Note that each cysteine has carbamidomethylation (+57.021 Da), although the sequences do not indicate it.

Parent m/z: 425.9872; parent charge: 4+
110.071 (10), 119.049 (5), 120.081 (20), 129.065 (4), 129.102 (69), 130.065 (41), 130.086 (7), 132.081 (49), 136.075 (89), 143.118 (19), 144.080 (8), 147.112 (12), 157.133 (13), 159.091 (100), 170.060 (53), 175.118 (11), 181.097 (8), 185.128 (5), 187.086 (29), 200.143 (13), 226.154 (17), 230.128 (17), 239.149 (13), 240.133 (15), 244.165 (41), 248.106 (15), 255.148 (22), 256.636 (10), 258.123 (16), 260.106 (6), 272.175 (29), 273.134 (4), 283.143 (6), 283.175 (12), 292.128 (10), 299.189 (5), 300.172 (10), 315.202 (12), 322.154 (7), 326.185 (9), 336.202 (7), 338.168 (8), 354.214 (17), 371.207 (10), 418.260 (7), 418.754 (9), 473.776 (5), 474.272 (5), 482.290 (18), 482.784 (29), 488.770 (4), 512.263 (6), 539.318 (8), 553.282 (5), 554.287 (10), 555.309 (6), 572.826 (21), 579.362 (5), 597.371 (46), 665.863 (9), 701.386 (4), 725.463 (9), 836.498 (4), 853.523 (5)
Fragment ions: 147.11 (y1 +K) | 244.17 (y2 +P) | 315.20 (y3 +A) | 597.37 (y6 +PGK) | 299.19 (y6²⁺) | 725.46 (y7 +K) | 853.52 (y8 +Q) | 572.83 (y10²⁺ +YQ) | 665.86 (y11²⁺ +W) | 701.39 (y12²⁺ +A) | 300.17 (b2 +WL) | 371.21 (b3 +A) | 129.10 (y1-H2O) | 130.09 (y1-NH3) | 226.15 (y2-H2O) | 836.50 (y8-NH3) | 418.75 (y8-NH3²⁺) | 482.78 (y9-NH3²⁺) | 272.18 (a2) | 157.13 (internal LA-CO) | 185.13 (internal LA) | 230.13 (internal AW-CO) | 258.12 (internal AW) | 283.18 (internal KPG) | 292.13 (internal YQ) | 354.21 (internal QKP) | 136.08 (immonium Y) | 159.09 (immonium W)
Candidate sequences:
- WLAWYQQKPGKAPK (confidence 99%)
Modified residues: none
Formula: C83H121N21O18
Precursor error: -0.1 ppm
Backbone bonds with an ion: 9 of 13
Observed mass: 1699.920 Da
Order not fixed by the main ion series: W1-L2, Y5-Q6, P9-K11

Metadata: Sample species: Homo sapiens. Recorded for this sample: material: urine; clinical group: healthy; extract: protein fraction (ultrafiltration retentate, digested); fraction: fraction 7-9; method: LC-MS/MS, Q Exactive. Frag. method: HCD.